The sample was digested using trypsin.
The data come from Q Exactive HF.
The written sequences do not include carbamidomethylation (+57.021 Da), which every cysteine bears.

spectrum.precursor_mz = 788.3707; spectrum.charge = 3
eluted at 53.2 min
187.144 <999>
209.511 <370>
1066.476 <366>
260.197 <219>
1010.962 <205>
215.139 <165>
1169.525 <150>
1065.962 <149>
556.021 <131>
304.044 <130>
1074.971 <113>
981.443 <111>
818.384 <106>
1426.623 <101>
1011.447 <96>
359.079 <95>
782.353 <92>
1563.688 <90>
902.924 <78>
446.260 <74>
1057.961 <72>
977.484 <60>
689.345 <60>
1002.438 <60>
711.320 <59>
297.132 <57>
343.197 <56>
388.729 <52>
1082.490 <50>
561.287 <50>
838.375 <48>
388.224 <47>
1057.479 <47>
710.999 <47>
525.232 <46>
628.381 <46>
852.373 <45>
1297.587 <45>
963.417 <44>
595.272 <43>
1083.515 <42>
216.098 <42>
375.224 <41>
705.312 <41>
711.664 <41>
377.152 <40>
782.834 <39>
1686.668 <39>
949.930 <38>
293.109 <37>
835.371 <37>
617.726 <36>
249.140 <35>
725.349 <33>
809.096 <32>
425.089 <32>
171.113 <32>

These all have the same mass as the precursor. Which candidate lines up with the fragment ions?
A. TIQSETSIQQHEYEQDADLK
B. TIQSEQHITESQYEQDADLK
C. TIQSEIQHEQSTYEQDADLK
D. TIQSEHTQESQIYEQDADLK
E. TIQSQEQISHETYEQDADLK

The answer is C. Matched ions (b and y): 12 for A, 13 for B, 18 for C, 12 for D and 12 for E.

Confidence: confident
Peak assignments:
187.144,a2
215.139,b2
216.098,int QS
260.197,y2
343.197,b3
375.224,y3
446.260,y4
561.287,y5
689.345,y6
705.312,y12-NH3++
782.353,y13++
818.384,y7
902.924,y15++
981.443,y8
1002.438,y17-NH3++
1010.962,y17++
1065.962,y18-H2O++
1066.476,y18-NH3++
1074.971,y18++
1082.490,y9
1169.525,y10
1297.587,y11
1426.623,y12
1563.688,y13